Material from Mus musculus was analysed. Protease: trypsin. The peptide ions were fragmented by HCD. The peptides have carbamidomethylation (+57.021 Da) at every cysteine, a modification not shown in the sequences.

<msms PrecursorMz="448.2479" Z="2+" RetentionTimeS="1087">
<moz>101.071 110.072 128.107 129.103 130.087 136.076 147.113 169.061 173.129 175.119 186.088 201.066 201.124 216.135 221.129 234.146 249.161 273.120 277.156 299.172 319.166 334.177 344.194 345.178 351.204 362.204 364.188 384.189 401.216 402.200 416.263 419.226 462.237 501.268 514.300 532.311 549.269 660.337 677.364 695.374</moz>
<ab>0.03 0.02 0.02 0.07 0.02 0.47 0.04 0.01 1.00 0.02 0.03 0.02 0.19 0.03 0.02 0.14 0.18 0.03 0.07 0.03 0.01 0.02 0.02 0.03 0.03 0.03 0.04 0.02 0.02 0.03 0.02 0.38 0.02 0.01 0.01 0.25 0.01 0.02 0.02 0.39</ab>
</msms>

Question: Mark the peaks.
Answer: 147.113 = y1 | 234.146 = y2 | 362.204 = y3 | 419.226 = y4 | 532.311 = y5 | 695.374 = y6 | 201.124 = b2 | 364.188 = b3 | 129.103 = y1-H2O | 130.087 = y1-NH3 | 216.135 = y2-H2O | 344.194 = y3-H2O | 345.178 = y3-NH3 | 401.216 = y4-H2O | 402.200 = y4-NH3 | 514.300 = y5-H2O | 677.364 = y6-H2O | 173.129 = a2 | 186.088 = internal-GQ | 249.161 = internal-LY-CO | 273.120 = internal-GQS | 277.156 = internal-LY | 299.172 = internal-IGQ | 334.177 = internal-YIG | 462.237 = internal-YIGQ | 101.071 = imm Q | 136.076 = imm Y

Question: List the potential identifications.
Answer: {"SLYIGQSK": 0.99}

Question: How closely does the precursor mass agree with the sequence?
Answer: +0.2 ppm, based on a calculated m/z of 448.2478.

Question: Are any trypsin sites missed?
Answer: None.